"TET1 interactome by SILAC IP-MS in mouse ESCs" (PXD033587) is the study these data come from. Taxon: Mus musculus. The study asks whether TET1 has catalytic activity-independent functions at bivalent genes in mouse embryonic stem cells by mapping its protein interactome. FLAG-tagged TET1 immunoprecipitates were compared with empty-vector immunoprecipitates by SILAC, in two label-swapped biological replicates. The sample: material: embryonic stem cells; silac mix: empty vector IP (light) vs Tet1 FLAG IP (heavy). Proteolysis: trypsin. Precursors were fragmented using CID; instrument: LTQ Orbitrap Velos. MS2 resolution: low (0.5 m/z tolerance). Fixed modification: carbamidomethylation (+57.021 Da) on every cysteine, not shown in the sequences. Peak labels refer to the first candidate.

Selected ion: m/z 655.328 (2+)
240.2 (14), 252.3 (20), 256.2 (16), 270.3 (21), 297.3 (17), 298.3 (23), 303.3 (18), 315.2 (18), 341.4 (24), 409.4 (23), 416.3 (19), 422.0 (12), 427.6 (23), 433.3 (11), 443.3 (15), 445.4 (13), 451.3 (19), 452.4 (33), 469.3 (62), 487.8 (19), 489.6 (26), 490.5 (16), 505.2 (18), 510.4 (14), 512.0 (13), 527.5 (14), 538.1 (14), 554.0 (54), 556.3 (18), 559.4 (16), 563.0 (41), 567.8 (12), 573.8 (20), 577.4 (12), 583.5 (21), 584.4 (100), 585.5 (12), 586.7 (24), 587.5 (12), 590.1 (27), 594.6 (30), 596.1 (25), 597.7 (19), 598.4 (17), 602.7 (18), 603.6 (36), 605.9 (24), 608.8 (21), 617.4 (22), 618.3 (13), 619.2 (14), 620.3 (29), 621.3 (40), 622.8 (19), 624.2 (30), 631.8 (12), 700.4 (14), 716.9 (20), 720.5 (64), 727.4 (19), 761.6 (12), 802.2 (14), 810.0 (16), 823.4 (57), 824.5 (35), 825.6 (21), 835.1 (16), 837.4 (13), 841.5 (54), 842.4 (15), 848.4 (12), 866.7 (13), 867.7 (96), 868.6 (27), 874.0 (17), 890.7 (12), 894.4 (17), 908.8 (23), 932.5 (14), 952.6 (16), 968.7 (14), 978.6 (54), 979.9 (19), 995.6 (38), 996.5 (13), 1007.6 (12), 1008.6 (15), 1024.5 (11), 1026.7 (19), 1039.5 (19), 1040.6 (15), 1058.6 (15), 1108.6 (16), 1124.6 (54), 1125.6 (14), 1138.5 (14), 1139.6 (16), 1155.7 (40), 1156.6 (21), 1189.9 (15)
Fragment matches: 270.3 = y2, 341.4 = y3, 469.3 = y4, 584.4 = y5, 720.5 = y6, 867.7 = y7, 995.6 = y8, 1124.6 = y9, 563.0 = y9++, 315.2 = b3, 443.3 = b4, 841.5 = b7, 1155.7 = b10, 252.3 = y2-H2O, 297.3 = b3-H2O, 298.3 = b3-NH3, 823.4 = b7-H2O, 952.6 = b8-NH3, 585.5 = y5 M+1, 824.5 = b7-H2O M+1, 842.4 = b7 M+1, 868.6 = y7 M+1, 996.5 = y8 M+1, 1125.6 = y9 M+1, 1156.6 = b10 M+1
Peptide: NAEQFK(+8)DQADK(+8)
ID confidence: confident
Mods: a heavy SILAC label on K6 and a heavy SILAC label on K11 | Calculated monoisotopic mass: 1308.6281 Da | Matched intensity: 39% | Bonds covered: 9 of 10 | Source protein: Myosin-9 (Myh9, Q8VDD5) | Residues: 1857-1867 | Protein's organism: Mus musculus | Order not shown by the fragments: N1-A2